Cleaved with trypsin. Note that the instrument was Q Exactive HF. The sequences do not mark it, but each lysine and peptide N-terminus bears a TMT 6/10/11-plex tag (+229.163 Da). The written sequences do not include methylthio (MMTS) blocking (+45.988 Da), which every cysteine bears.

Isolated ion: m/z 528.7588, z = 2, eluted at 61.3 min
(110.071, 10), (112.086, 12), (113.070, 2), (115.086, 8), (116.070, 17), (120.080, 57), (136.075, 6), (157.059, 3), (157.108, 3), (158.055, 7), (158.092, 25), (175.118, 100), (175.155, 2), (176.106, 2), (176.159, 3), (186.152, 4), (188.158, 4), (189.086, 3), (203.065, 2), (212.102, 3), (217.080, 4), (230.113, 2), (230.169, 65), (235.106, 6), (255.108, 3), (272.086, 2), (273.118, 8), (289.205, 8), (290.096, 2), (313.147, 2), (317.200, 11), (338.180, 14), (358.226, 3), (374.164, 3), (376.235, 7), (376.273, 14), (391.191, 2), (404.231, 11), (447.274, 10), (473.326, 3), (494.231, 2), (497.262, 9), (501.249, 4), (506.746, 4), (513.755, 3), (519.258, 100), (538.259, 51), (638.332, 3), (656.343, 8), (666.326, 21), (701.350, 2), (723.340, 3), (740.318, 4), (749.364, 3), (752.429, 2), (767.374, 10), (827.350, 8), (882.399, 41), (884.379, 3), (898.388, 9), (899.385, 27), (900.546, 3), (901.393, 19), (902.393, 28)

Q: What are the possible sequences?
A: SSDFTDR (high)

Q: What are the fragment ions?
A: immonium R-NH3 = 112.086, immonium F = 120.080, y1-H2O = 157.108, y1-NH3 = 158.092, y1 = 175.118, int. TD-CO = 189.086, int. SD = 203.065, int. TD = 217.080, cleaved tag = 230.169, y2-NH3 = 273.118, a1 = 289.205, b1 = 317.200, y3-NH3 = 374.164, a2 = 376.235, y3 = 391.191, b2 = 404.231, b3-H2O = 501.249, b3 = 519.258, y4 = 538.259, a4 = 638.332, b4 = 666.326, y6 = 740.318, b5-H2O = 749.364, b5 = 767.374, b6 = 882.399

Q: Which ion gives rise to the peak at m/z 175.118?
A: m/z 175.118 corresponds to y1, i.e. the last residue (R), charge 1+.

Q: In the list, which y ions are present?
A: y1, y3, y4 and y6.